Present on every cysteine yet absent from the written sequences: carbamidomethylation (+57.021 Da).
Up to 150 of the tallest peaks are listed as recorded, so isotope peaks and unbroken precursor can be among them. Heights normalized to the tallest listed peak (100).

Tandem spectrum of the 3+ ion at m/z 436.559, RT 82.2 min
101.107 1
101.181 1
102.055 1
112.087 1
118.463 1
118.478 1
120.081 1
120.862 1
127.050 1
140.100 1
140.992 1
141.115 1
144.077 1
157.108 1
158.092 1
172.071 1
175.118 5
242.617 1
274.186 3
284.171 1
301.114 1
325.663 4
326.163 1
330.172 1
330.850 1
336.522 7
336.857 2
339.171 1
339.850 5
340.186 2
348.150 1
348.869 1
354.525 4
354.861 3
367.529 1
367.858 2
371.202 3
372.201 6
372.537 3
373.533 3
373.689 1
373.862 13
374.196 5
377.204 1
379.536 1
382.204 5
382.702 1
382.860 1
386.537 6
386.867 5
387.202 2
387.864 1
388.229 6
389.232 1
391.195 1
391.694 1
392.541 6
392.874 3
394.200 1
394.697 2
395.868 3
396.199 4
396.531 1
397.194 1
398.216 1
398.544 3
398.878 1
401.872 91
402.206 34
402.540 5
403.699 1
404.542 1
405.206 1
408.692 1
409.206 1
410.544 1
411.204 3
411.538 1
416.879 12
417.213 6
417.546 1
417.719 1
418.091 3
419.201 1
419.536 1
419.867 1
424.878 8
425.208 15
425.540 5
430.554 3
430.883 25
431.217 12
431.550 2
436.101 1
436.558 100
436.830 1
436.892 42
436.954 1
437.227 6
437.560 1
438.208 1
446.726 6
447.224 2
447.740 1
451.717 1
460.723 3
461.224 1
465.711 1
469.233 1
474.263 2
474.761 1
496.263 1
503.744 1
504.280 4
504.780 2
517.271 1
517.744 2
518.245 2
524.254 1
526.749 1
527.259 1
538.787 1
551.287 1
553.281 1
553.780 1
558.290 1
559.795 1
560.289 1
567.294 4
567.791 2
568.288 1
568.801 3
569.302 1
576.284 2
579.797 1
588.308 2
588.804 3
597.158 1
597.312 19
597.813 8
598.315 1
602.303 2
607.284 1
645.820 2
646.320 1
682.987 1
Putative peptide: NGELLLLENVR, carrying a calcium ion in place of two protons (+37.947 Da) at an undetermined site 90%
Protein match: Phosphoglycerate kinase (AXG93_1543s1030, A0A176VXE6)
Position in protein: 209-219
Taxon: Marchantia polymorpha
Precursor neutral mass: 1306.655 Da
Fragment annotation:
imm. E: 102.055
imm. R-NH3: 112.087
a2: 144.077
y1-H2O: 157.108
y1-NH3: 158.092
b2: 172.071
y1: 175.118
y2: 274.186
b3: 301.114
y8^3: 336.522
y8^3+i: 336.857
y3-NH3: 371.202
y9^3: 379.536
y3: 388.229
y3+i: 389.232
y6^2: 391.195
y6^2+i: 391.694
y10^3: 398.544
y10^3+i: 398.878
prec-H2O^3: 430.554
prec-NH3^3: 430.883
prec-NH3^3+i: 431.217
prec-NH3^3+2i: 431.550
prec^3: 436.558
prec^3+i: 436.892
prec^3+2i: 437.227
prec^3+3i: 437.560
y7^2: 447.740
y8^2: 504.280
y8^2+i: 504.780
y9-H2O^2: 559.795
y9-NH3^2: 560.289
y9^2: 568.801
y9^2+i: 569.302
y10-H2O^2: 588.308
y10-NH3^2: 588.804
y10^2: 597.312
y10^2+i: 597.813
y10^2+2i: 598.315

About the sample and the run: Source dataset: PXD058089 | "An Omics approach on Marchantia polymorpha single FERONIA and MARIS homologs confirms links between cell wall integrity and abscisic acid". Sample: Marchantia polymorpha. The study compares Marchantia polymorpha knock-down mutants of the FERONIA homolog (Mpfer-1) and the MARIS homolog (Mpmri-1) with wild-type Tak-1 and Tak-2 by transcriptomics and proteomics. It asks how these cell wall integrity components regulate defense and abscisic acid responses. Digestion was done with trypsin. Spectra from Q Exactive Plus, fragmentation method HCD.